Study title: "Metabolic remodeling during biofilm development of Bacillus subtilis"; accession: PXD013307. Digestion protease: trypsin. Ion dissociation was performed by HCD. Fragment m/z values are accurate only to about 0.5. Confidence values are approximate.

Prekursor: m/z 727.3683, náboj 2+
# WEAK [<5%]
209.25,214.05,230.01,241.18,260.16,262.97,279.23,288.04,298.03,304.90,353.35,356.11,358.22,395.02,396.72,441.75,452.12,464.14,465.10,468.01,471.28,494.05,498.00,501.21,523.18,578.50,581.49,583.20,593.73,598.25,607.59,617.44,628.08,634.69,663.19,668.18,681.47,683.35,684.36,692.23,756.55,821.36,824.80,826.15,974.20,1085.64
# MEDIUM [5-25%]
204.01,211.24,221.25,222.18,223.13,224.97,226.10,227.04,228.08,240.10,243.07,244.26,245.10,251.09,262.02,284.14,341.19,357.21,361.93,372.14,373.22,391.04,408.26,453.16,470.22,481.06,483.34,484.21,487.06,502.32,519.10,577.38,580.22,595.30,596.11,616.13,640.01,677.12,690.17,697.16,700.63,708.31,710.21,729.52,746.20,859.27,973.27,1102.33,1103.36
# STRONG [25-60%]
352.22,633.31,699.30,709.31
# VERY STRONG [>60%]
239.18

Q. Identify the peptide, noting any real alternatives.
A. THLENLINQEDK
Confidence: secure

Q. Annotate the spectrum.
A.
- 239.18: b2
- 245.10: y2-NH3
- 262.02: y2
- 352.22: b3
- 353.35: b3 iso1
- 391.04: y3
- 453.16: a4
- 481.06: b4
- 519.10: y4
- 595.30: b5
- 616.13: y5-NH3
- 633.31: y5
- 677.12: y11++
- 690.17: b6-H2O
- 708.31: b6
- 746.20: y6
- 821.36: b7
- 859.27: y7
- 973.27: y8
- 974.20: y8 iso1
- 1102.33: y9
- 1103.36: y9 iso1

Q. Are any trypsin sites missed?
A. It has none.